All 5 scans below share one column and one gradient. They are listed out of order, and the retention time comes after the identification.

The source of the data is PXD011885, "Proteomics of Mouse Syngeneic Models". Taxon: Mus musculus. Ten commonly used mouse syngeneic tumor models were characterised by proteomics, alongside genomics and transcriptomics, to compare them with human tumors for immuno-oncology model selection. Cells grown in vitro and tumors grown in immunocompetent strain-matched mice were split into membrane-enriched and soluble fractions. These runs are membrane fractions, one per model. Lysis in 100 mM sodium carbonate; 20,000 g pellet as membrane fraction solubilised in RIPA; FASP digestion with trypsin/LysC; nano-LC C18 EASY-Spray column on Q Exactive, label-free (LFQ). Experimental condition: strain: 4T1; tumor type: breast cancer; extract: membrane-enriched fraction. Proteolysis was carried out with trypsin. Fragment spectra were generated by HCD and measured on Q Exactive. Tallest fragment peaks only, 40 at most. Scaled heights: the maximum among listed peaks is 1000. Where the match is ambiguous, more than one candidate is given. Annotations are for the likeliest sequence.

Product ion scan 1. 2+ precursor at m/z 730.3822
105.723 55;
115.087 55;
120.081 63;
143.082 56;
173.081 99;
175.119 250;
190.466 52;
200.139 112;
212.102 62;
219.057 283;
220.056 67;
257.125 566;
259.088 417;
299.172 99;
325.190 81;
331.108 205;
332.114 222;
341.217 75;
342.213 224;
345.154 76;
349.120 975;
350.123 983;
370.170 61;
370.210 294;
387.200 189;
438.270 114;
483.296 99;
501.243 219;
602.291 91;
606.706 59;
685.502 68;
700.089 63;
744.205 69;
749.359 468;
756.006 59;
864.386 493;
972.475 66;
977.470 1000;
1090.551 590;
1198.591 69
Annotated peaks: 175.119 y1, 387.200 y3, 501.243 y4, 602.291 y5, 749.359 y6, 864.386 y7, 977.470 y8, 1090.551 y9, 143.082 b2, 257.125 b3, 370.210 b4, 483.296 b5, 370.170 y3-NH3, 115.087 a2, 342.213 a4, 212.102 internal NP, 299.172 internal ANL, 341.217 internal NLL, 120.081 immonium F
Call: AANLLLDFTNPDR
Reliability: 0.99
Eluted at 106.5 min

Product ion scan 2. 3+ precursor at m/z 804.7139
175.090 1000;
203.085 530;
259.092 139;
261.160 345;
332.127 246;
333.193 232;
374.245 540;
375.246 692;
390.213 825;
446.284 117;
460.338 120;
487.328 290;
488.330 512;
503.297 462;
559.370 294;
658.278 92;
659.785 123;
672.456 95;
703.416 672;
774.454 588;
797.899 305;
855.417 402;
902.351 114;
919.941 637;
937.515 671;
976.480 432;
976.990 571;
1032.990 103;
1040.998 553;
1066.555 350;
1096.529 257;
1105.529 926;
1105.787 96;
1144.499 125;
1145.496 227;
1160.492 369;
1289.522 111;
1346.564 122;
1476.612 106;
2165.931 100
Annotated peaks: 333.193 y2, 390.213 y3, 503.297 y4, 703.416 y6, 774.454 y7, 937.515 y8, 1066.555 y9, 797.899 y13++, 855.417 y14++, 919.941 y15++, 976.480 y16++, 1040.998 y17++, 1105.529 y18++, 203.085 b2, 332.127 b3, 1160.492 b10, 1346.564 b11, 1096.529 y18-H2O++, 175.090 a2, 259.092 internal EE, 976.990 y16++ isotope
Call: AMEELEDREGWEYASLIGWK
Reliability: 0.99
Eluted at 116.9 min

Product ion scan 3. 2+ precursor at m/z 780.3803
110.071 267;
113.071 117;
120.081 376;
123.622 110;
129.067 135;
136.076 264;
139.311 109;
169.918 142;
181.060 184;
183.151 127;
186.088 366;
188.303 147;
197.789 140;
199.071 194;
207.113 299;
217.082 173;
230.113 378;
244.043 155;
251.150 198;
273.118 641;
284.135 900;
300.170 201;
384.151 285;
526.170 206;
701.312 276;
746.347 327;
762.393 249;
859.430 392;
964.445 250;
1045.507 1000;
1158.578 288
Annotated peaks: 284.135 y2, 746.347 y6, 859.430 y7, 1045.507 y8, 217.082 b2, 129.067 y1-H2O, 199.071 b2-H2O, 384.151 b4-H2O, 186.088 internal GQ, 251.150 internal LH, 273.118 internal SGQ, 300.170 internal LW, 110.071 immonium H, 136.076 immonium Y
Call: ESGQLWLDAYLHQ
Reliability: 0.99
Eluted at 112.7 min

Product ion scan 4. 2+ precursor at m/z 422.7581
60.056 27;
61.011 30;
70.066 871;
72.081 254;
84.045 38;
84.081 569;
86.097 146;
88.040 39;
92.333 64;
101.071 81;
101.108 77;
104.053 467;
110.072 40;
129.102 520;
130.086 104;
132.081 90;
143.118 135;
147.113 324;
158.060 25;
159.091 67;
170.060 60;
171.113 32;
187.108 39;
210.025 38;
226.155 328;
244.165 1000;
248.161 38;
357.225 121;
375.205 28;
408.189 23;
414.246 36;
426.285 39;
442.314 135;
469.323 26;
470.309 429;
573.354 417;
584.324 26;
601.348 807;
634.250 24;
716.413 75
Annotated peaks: 147.113 y1, 244.165 y2, 375.205 y3, 357.225 b3, 470.309 b4, 601.348 b5, 129.102 y1-H2O, 130.086 y1-NH3, 226.155 y2-H2O, 584.324 b5-NH3, 442.314 a4, 573.354 a5, 414.246 parent-NH3++, 70.066 immonium P, 72.081 immonium V, 84.081 immonium K-NH3, 86.097 immonium L/I, 101.108 immonium K, 104.053 immonium M
Call: RVTIMPK
Reliability: 0.98
Eluted at 34.3 min

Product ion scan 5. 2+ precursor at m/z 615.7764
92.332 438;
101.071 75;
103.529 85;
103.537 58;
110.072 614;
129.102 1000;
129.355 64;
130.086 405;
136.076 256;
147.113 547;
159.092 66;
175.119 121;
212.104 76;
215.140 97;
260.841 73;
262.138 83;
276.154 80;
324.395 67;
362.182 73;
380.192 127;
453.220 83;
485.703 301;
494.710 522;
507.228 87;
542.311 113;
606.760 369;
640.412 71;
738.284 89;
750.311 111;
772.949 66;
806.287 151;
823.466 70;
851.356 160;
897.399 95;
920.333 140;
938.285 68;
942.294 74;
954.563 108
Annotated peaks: 147.113 y1, 262.138 y2, 750.311 y6, 851.356 y7, 494.710 y8++, 380.192 b3, 129.102 y1-H2O, 130.086 y1-NH3, 485.703 y8-H2O++, 362.182 b3-H2O, 738.284 b6-H2O, 215.140 a2, 606.760 parent-H2O++, 110.072 immonium H
Call: ELHTC(+57.02)DVNDK
Reliability: 0.99
Eluted at 27.9 min